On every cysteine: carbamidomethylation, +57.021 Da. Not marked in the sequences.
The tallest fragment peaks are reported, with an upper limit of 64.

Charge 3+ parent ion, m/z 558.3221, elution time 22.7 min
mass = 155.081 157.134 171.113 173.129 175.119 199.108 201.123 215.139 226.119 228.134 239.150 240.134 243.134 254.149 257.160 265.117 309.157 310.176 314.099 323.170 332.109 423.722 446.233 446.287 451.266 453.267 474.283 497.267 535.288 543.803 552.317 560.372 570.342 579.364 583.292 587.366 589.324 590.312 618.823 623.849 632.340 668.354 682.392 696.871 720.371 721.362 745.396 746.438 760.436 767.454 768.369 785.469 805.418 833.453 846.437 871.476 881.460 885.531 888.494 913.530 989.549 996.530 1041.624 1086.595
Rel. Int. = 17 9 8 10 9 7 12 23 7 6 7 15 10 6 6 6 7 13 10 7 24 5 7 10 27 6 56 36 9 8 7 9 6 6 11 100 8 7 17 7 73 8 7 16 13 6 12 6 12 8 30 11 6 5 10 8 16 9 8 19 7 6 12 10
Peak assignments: 171.11 int GL | 199.11 int PT | 226.12 int PQ | 257.16 int QK | 310.18 y2 | 323.17 int PPQ | 446.29 a4 | 451.27 int QKPP | 474.28 b4 | 535.29 y4 | 543.80 y9^2 | 552.32 precursor-H2O^3 | 570.34 b5-NH3 | 587.37 b5 | 632.34 y5 | 682.39 b12^2 | 746.44 b13^2 | 760.44 y6 | 767.45 b7-H2O | 785.47 b7 | 871.48 y7-NH3 | 885.53 a8 | 888.49 y7 | 913.53 b8 | 989.55 y8 | 1041.62 b9 | 1086.60 y9
Match: RFGLLPTQKPPQKY
Confidence: secure
Competing matches: none close
Mods: none; Theoretical neutral mass: 1671.9461 Da; Mass error: -0.9 ppm; Matched intensity: 52%; Cleavages seen: 9 of 13; Neutral mass: 1671.944 Da

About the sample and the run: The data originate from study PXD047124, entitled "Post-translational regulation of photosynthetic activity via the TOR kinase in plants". The sample analysed here came from Nicotiana benthamiana. Agroinfiltrated leaves; biotin-labelled proteins enriched on streptavidin beads, or GFP-fusions immunoprecipitated with anti-GFP nanobody beads; on-bead or S-trap trypsin digestion; C18 nanoLC, Q Exactive Plus positive mode, top-10 DDA. Cleaved with trypsin. Ion dissociation was performed by HCD.